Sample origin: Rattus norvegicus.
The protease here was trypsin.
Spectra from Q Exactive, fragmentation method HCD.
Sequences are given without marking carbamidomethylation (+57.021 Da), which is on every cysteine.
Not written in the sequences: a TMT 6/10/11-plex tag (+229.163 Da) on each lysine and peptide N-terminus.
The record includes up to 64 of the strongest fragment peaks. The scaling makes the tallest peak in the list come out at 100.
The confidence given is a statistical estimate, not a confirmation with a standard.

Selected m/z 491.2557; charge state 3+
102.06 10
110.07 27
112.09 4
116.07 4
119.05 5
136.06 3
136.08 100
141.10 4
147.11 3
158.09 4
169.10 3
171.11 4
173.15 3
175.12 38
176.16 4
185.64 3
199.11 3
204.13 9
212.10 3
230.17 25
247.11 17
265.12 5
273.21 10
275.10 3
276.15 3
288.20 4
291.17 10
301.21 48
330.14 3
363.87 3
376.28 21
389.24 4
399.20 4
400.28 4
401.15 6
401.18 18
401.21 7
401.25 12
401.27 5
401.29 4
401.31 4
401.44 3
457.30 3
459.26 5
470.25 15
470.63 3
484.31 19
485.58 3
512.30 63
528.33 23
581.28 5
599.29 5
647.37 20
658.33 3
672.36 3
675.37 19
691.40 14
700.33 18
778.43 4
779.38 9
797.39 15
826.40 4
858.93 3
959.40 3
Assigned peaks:
| m/z | ion |
|---|---|
| 102.06 | E immonium |
| 110.07 | H immonium |
| 112.09 | R-NH3 immonium |
| 136.08 | Y immonium |
| 158.09 | y1-NH3 |
| 171.11 | int(PT-CO) |
| 175.12 | y1 |
| 199.11 | int(PT) |
| 212.10 | int(PN) |
| 230.17 | cleaved tag |
| 273.21 | a1 |
| 301.21 | b1 |
| 399.20 | y7²⁺ |
| 470.25 | y4 |
| 484.31 | a3 |
| 485.58 | parent-NH3³⁺ |
| 512.30 | b3 |
| 581.28 | y5-H2O |
| 599.29 | y5 |
| 647.37 | a4 |
| 658.33 | b4-NH3 |
| 675.37 | b4 |
| 700.33 | y6 |
| 779.38 | y7-H2O |
| 797.39 | y7 |
Assignment: APNYPTEGTHR, secure
Share of listed intensity explained: 66%; Neutral mass: 1470.745 Da; Order not fixed by the main ion series: P2-N3, G8-H10